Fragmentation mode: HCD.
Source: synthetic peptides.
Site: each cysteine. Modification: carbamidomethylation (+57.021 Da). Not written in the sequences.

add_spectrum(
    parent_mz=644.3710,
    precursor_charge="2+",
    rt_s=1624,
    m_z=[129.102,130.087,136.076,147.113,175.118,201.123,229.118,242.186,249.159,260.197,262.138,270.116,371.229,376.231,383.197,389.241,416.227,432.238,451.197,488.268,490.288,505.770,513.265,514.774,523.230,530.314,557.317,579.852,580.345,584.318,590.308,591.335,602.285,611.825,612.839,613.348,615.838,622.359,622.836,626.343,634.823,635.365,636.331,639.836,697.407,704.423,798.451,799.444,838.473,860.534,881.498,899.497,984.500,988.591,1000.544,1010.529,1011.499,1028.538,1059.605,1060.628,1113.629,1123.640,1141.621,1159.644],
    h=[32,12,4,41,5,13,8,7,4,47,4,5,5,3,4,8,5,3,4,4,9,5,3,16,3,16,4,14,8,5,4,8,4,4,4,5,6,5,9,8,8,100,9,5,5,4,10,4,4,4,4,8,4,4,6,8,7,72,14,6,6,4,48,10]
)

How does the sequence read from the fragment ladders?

Precursor m/z 644.3710 at 2+ works out to 1286.727 Da neutral mass.

y ions, from the C-terminus, starting at water plus a proton (19.018):
y1 147.113: +128.095 = K
y2 260.197: +113.084 = L/I
y3 389.241: +129.044 = E
y4 490.288: +101.047 = T
y5 591.335: +101.047 = T
y6 704.423: +113.088 = L/I
y7 860.534: +156.111 = R
y8 988.591: +128.057 = Q
Last y ion to whole peptide (MH+): 299.14 = a gap that could be L/I + W

From a start of one proton (1.007), the b ions read from the N-terminal end:
b2 229.118: +228.111 = a gap that could be D + L/I, or E + V, or M + P
b? 584.318: +355.200 = a gap, left open
b? 697.407: +113.089 = L/I
b? 798.451: +101.044 = T
b? 899.497: +101.046 = T
b? 1028.538: +129.041 = E
b? 1141.621: +113.083 = L/I
From the end of the b ladder to the whole peptide (MH+, less water): 128.10 = K

The complement of y 988.591 lies 71.03 from b 229.118: A

Result: <gap 228.111>AQRLTTELK, incomplete where a mass is shown. Read L as L or I.

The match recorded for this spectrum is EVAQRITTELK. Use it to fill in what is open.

228.111 Da is EV, whose residues add up to 228.111.
Total: 1286.719 Da calculated, 1286.727 Da from the precursor.

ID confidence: probable
Fragment ions: 129.102 [y1-H2O+], 130.087 [y1-NH3+], 147.113 [y1+], 201.123 [a2+], 229.118 [b2+], 242.186 [y2-H2O+], 260.197 [y2+], 371.229 [y3-H2O+], 389.241 [y3+], 490.288 [y4+], 505.770 [b9-H2O++], 514.774 [b9++], 530.314 [y9++], 579.852 [y10++], 584.318 [b5+], 591.335 [y5+], 635.365 [precursor-H2O++], 697.407 [b6+], 704.423 [y6+], 798.451 [b7+], 860.534 [y7+], 881.498 [b8-H2O+], 899.497 [b8+], 988.591 [y8+], 1000.544 [a9+], 1010.529 [b9-H2O+], 1011.499 [b9-NH3+], 1028.538 [b9+], 1059.605 [y9+], 1113.629 [a10+], 1141.621 [b10+]